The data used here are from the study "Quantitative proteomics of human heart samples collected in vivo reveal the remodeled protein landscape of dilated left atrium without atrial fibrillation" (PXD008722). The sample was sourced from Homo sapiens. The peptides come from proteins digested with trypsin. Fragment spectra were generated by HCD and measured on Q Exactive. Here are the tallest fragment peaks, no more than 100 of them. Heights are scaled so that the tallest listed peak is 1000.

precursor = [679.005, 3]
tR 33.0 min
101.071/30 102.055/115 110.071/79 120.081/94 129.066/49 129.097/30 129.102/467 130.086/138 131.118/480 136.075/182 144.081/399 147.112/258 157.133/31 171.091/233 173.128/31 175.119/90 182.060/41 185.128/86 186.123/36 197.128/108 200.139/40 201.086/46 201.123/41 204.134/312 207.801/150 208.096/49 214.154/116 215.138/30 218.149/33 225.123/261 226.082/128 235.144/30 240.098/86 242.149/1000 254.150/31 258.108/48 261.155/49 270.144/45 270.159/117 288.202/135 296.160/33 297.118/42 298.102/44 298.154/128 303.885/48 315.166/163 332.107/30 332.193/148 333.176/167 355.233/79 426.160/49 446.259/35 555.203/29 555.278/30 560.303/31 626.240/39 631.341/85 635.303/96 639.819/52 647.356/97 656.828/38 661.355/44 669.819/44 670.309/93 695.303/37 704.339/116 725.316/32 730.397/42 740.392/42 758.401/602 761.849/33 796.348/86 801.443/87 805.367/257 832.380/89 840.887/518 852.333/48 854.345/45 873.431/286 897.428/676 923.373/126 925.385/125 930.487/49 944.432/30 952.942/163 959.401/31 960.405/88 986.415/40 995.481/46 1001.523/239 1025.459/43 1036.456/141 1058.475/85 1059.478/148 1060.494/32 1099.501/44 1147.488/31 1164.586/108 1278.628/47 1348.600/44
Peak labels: 242.15: b_2+, 897.43: y_16++, 758.40: y_7+, 840.89: y_15++, 129.10: y_1-H2O+, 204.13: y_2+, 873.43: y_8+, 225.12: b_2-NH3+, 147.11: y_1+, 805.37: y_14++, 1001.52: y_9+, 136.08: imm(Y), 333.18: y_3+, 952.94: y_17-NH3++, 315.17: y_3-H2O+, 130.09: y_1-NH3+, 214.15: a_2+, 704.34: y_12++, 102.06: imm(E), 1164.59: y_10+, 832.38: y_15-NH3++, 185.13: int(IA), 355.23: b_3+, 639.82: y_11++, 1278.63: y_11+, 661.36: y_6+, 740.39: y_7-H2O+, 186.12: y_2-H2O+, 446.26: y_4+, 761.85: y_13++, 157.13: int(IA-CO), 560.30: y_5+, 101.07: imm(Q), 555.28: int(PTNLQ[Deamidated]), 332.11: int(SDE)
Match: LQIASDENYKDPTNLQ[Deamidated]GK
Assignment confidence: 0.95
Elemental formula: C87H139N23O33
Monoisotopic mass: 2033.9906 Da
Protein: Spectrin alpha chain, non-erythrocytic 1 (SPTAN1, Q13813)
Protein's organism: Homo sapiens
Measured neutral mass: 2033.993 Da
Order taken from the database: L1-Q2